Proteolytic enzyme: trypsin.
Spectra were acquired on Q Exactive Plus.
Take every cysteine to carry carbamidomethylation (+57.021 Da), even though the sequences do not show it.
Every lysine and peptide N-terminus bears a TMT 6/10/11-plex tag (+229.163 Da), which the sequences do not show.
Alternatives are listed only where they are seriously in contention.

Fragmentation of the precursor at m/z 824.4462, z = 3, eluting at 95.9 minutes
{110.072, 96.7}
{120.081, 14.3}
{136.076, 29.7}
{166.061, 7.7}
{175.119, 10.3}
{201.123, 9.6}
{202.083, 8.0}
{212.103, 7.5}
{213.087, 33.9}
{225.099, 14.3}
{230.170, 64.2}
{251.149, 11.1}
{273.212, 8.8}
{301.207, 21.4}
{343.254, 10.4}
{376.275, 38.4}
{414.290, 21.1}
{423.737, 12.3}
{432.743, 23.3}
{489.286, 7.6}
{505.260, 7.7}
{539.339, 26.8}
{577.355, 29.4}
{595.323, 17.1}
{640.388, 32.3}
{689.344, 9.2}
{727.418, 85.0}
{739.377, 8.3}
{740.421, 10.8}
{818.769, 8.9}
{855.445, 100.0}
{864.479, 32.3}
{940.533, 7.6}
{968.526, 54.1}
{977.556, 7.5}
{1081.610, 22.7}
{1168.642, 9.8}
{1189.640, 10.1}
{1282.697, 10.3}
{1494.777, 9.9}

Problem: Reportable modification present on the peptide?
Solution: No.

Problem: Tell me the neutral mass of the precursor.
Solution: With 1.00728 as the proton mass, (m/z − 1.00728) × 3 = 2470.317 Da.

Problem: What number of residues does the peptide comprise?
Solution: 17 residues in total.

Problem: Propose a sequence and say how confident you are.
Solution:
* ALYYDLISNPDIHSTYK (confident, 99%)

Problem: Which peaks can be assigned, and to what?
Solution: [(110.072, "immonium H"), (136.076, "immonium Y"), (201.123, "int IS"), (202.083, "int SN"), (212.103, "int NP"), (213.087, "int PD"), (225.099, "int HS"), (230.170, "cleaved tag"), (251.149, "int IH"), (273.212, "a1"), (301.207, "b1"), (376.275, "y1"), (414.290, "b2"), (423.737, "y5-18^2"), (432.743, "y5^2"), (489.286, "y6^2"), (539.339, "y2"), (577.355, "b3"), (595.323, "y8^2"), (640.388, "y3"), (727.418, "y4"), (740.421, "b4"), (818.769, "precursor-17^3"), (855.445, "b5"), (864.479, "y5"), (940.533, "a6"), (968.526, "b6"), (977.556, "y6"), (1081.610, "b7"), (1168.642, "b8"), (1189.640, "y8"), (1282.697, "b9"), (1494.777, "b11")]

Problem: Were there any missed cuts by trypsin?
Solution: The peptide contains none.

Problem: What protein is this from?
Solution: Serpin family F member 1 (SERPINF1, A0A8C0PWC9), residues 107 to 123.

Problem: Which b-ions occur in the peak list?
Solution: b1, b2, b3, b4, b5, b6, b7, b8, b9 and b11.